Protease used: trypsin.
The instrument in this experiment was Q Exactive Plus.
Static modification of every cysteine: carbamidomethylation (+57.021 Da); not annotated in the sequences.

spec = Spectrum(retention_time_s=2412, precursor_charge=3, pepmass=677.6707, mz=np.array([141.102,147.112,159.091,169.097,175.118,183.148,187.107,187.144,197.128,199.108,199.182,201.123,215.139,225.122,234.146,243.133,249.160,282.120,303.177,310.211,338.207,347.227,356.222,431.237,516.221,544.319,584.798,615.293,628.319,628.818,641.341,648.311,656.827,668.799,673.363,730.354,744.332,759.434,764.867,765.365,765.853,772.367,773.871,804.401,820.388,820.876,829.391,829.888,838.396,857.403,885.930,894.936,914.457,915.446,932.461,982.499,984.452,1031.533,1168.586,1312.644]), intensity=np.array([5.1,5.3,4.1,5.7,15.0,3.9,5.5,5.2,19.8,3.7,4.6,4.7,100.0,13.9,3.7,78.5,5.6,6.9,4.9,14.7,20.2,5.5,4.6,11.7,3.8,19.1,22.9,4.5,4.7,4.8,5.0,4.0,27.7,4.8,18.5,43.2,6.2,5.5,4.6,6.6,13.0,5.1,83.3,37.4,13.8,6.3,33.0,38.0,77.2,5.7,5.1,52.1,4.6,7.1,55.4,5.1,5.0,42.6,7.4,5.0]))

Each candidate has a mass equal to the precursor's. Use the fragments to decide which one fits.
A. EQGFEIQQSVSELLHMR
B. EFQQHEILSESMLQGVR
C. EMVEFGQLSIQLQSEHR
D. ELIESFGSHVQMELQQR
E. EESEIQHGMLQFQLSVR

D
Ion matches (b and y): 1 for A, 1 for B, 1 for C, 19 for D and 1 for E.

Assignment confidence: confident, 99%
Ion assignments: 175.118: y1 | 303.177: y2 | 431.237: y3 | 544.319: y4 | 673.363: y5 | 804.401: y6 | 932.461: y7 | 1031.533: y8 | 1168.586: y9 | 584.798: y9^2 | 628.319: y10^2 | 1312.644: y11 | 656.827: y11^2 | 730.354: y12^2 | 773.871: y13^2 | 838.396: y14^2 | 894.936: y15^2 | 243.133: b2 | 356.222: b3 | 914.457: y7-H2O | 915.446: y7-NH3 | 648.311: y11-NH3^2 | 764.867: y13-H2O^2 | 765.365: y13-NH3^2 | 829.391: y14-H2O^2 | 829.888: y14-NH3^2 | 885.930: y15-H2O^2 | 225.122: b2-H2O | 338.207: b3-H2O | 215.139: a2 | 282.120: internal GSH | 628.818: y10^2 13C